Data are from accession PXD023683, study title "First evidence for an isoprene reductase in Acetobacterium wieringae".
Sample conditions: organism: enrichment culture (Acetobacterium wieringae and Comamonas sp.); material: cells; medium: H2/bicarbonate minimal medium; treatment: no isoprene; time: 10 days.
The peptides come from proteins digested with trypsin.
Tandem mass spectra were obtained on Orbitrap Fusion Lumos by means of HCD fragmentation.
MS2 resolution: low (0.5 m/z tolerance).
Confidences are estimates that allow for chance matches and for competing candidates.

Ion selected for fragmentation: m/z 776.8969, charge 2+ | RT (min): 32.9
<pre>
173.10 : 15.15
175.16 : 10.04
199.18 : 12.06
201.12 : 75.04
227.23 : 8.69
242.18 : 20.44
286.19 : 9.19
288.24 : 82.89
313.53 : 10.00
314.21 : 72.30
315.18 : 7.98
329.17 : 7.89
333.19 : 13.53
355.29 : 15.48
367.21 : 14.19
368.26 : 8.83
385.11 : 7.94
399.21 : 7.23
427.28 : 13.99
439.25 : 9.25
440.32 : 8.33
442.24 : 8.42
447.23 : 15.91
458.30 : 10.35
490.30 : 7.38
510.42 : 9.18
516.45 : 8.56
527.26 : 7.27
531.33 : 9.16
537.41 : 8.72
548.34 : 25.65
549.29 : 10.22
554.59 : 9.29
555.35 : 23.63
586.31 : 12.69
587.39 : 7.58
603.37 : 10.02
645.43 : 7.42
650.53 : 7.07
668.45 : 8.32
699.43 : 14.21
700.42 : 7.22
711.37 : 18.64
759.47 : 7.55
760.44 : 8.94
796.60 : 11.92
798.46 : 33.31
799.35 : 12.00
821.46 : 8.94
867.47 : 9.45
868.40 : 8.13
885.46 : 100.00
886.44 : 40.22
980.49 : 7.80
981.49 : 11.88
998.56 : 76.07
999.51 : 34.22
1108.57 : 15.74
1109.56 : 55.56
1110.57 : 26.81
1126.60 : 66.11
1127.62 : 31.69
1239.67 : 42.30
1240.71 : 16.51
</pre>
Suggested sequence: AEIIQLSSYTNGEK
Assignment confidence: 0.99
Could also be: none close
Calculated monoisotopic mass: 1551.7781 Da | Matched intensity: 71% | Bonds covered: 10 of 13 | Order not shown by the fragments: A1-E2, G12-K14
Fragment ions: 173.10: a2, 201.12: b2, 286.19: a3, 314.21: b3, 333.19: y3, 399.21: a4, 427.28: b4, 447.23: y4, 527.26: a5, 531.33: y5-NH3, 537.41: b5-H2O, 548.34: y5, 549.29: y5 iso1, 555.35: b5, 650.53: b6-H2O, 668.45: b6, 711.37: y6, 798.46: y7, 799.35: y7 iso1, 867.47: y8-H2O, 885.46: y8, 886.44: y8 iso1, 980.49: y9-H2O, 981.49: y9-NH3, 998.56: y9, 999.51: y9 iso1, 1108.57: y10-H2O, 1109.56: y10-NH3, 1110.57: y10-NH3 iso1, 1126.60: y10, 1127.62: y10 iso1, 1239.67: y11, 1240.71: y11 iso1